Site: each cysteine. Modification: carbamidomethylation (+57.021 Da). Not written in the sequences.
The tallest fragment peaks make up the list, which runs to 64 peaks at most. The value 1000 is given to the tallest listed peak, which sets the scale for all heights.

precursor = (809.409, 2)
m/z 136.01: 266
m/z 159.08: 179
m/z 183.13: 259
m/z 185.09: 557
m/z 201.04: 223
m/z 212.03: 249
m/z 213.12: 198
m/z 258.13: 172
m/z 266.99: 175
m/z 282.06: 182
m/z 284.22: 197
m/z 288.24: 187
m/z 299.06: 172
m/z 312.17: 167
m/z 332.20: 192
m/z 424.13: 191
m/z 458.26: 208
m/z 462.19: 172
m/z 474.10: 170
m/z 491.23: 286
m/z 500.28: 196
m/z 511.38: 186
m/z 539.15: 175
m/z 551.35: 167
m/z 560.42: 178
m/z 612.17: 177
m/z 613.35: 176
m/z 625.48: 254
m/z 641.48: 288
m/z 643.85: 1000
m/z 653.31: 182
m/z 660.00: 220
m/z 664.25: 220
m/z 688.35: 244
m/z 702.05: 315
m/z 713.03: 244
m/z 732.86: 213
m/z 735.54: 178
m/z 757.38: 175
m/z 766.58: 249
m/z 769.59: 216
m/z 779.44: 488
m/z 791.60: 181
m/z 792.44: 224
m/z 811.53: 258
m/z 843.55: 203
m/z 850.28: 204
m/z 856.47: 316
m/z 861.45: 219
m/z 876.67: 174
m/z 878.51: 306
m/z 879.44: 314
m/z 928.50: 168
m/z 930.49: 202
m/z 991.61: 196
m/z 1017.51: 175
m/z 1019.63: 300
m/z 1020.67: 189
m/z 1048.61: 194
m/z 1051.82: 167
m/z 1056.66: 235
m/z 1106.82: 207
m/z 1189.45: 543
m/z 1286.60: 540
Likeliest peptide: ALFPGDSEIDQLFR[Label:13C(6)15N(4)] (almost certain)
Modifications: a heavy SILAC label on R14; Chemical formula: C67[13C]6H110N14[15N]4O23; Monoisotopic mass: 1616.8074 Da; Intensity explained: 23%; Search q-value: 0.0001
Peak labels:
mz,ion
930.49,y7
1017.51,y8
1189.45,y10
1286.60,y11
643.85,y11²⁺
458.26,a5
185.09,y1 or b2
332.20,y2 or b3
688.35,y5 or b7

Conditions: organism=Homo sapiens. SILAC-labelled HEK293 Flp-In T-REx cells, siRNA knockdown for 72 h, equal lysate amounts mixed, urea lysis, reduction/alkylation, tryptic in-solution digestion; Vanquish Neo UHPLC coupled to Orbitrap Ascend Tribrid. Recorded for this sample: strain: HEK293 Flp-In T-REx; material: whole cell lysate; medium: SILAC DMEM high glucose with 10% dialyzed FBS; time: 72 h after siRNA transfection; silac mix: TRABD siRNA versus non-targeting siRNA. Proteolytic enzyme: trypsin. MS/MS on Orbitrap Ascend, fragmentation by HCD. Expect fragment mass errors of up to 0.5 m/z.